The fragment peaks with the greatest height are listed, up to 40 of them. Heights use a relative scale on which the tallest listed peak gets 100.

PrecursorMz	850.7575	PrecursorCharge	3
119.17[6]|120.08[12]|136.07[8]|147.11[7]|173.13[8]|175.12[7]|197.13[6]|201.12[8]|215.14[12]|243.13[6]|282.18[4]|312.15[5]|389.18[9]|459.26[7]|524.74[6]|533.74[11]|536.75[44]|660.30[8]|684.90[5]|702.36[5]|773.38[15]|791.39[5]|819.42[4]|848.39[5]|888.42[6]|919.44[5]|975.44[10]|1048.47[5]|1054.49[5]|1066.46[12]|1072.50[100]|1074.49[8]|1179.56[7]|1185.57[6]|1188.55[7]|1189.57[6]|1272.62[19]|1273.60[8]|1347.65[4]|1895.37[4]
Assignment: ELSSNFLQM(+15.99)LVSLPSDAQDNGLR
Estimated confidence: very high
Calculated monoisotopic mass: 2549.2432 Da; Explained intensity: 78%; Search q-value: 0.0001; Source protein: Auxin transport protein BIG (AXG93_4324s1370, A0A176VZX8); Location: 1426-1448; Measured neutral mass: 2549.251 Da; Order taken from the database: E1-L2, S3-L7, Q18-D19, N20-L22
Peak annotations: 120.08 -> immonium F, 173.13 -> internal-LS-CO, 175.12 -> y1, 201.12 -> internal-LS, 215.14 -> a2, 243.13 -> b2, 312.15 -> b3-H2O, 389.18 -> internal-LQM(+15.99), 459.26 -> y4, 536.75 -> y10++, 660.30 -> b6-H2O, 702.36 -> y6, 773.38 -> y7, 791.39 -> b7, 888.42 -> y8, 919.44 -> b8, 975.44 -> y9, 1048.47 -> b9-H2O, 1054.49 -> y10-H2O, 1066.46 -> b9, 1072.50 -> y10, 1179.56 -> b10, 1185.57 -> y11, 1272.62 -> y12, 1347.65 -> b12-H2O

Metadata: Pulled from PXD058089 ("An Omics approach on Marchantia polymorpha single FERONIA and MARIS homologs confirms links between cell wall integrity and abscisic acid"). The sample originates from Marchantia polymorpha. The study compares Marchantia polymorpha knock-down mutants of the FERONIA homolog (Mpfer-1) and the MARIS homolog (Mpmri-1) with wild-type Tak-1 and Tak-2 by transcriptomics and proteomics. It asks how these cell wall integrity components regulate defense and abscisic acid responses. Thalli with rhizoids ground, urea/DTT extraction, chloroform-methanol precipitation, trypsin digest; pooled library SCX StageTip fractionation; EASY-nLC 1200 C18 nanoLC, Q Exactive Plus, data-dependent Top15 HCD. Sample conditions: run type: fraction series; material: thallus with rhizoids; pooled conditions: Tak-1, Tak-2, Mpfer-1, Mpmri-1; extract: strong cation exchange fractionation; fraction: SCX fraction 7. Protease used: trypsin. Spectra from Q Exactive Plus, fragmentation method HCD.